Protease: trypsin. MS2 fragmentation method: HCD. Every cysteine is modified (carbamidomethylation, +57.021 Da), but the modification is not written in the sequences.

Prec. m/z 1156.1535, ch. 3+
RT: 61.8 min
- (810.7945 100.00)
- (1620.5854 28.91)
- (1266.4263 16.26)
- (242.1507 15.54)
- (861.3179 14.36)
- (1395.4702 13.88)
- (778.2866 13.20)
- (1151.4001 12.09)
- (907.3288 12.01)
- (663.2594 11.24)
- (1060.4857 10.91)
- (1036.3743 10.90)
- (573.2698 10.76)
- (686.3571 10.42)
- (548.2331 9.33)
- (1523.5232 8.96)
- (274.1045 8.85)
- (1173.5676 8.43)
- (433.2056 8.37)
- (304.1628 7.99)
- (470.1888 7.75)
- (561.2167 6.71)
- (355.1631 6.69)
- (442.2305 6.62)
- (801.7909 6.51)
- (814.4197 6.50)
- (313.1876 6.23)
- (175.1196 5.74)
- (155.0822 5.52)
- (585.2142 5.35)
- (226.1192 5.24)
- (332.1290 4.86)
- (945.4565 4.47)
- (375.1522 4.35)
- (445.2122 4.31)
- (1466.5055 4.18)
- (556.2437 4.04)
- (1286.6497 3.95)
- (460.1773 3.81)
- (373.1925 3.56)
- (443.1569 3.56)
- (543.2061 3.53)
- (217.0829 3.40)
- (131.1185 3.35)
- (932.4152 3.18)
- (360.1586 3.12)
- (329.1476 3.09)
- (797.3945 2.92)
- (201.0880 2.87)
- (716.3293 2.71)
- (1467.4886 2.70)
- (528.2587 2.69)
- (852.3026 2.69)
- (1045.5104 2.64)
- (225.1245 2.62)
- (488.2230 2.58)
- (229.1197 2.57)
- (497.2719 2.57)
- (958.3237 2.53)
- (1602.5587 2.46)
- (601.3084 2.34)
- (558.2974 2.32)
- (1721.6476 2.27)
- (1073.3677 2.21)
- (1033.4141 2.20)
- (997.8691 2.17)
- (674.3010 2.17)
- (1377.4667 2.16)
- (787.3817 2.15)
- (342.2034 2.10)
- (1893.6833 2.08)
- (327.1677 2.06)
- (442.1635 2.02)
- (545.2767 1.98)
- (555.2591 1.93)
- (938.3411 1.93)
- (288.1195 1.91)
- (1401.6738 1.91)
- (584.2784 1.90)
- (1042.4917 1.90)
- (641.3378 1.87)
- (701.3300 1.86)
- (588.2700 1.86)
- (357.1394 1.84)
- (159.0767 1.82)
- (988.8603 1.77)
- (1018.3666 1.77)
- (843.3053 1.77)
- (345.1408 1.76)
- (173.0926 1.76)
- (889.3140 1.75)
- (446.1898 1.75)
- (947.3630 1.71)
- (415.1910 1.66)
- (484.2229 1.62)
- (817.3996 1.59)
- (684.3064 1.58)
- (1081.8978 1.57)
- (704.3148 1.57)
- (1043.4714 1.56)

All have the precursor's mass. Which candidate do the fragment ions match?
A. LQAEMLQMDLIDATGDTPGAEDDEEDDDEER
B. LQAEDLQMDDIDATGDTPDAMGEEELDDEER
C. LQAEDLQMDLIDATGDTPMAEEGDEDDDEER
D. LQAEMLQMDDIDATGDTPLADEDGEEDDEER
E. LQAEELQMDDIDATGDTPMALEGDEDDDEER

A

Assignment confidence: near certain, 99%
Interpreted peaks: 810.7945 [y14++] | 1620.5854 [y14] | 1266.4263 [y10] | 242.1507 [b2] | 861.3179 [y15++] | 1395.4702 [y11] | 778.2866 [y6] | 1151.4001 [y9] | 907.3288 [y7] | 663.2594 [y5] | 1060.4857 [b9] | 1036.3743 [y8] | 573.2698 [b5] | 686.3571 [b6] | 548.2331 [y4] | 1523.5232 [y13] | 274.1045 [TGD internal] | 1173.5676 [b10] | 433.2056 [y3] | 304.1628 [y2] | 470.1888 [PGAED internal] | 355.1631 [PGAE internal] | 442.2305 [b4] | 801.7909 [y14-H2O++] | 814.4197 [b7] | 313.1876 [b3] | 175.1196 [y1] | 155.0822 [PG internal] | 585.2142 [PGAEDD internal] | 226.1192 [PGA internal] | 332.1290 [AEM internal] | 945.4565 [b8] | 375.1522 [TGDT internal] | 445.2122 [AEML internal] | 1466.5055 [y12] | 556.2437 [b5-NH3] | 1286.6497 [b11] | 373.1925 [MLQ internal] | 217.0829 [DT internal] | 360.1586 [MDL internal] | 329.1476 [QAE internal] | 797.3945 [b7-NH3] | 201.0880 [AE internal] | 225.1245 [b2-NH3] | 229.1197 [DL internal] | 1602.5587 [y14-H2O] | 997.8691 [y18++] | 1377.4667 [y11-H2O] | 342.2034 [DLI internal] | 1893.6833 [y17] | 327.1677 [TPGA internal] | 545.2767 [a5] | 555.2591 [b5-H2O] | 938.3411 [y17-H2O++] | 288.1195 [DAT internal] | 1401.6738 [b12] | 159.0767 [TG internal] | 988.8603 [y18-H2O++] | 1018.3666 [y8-H2O] | 345.1408 [DATG internal] | 173.0926 [AT internal] | 889.3140 [y7-H2O] | 415.1910 [y3-H2O] | 1081.8978 [y20-H2O++]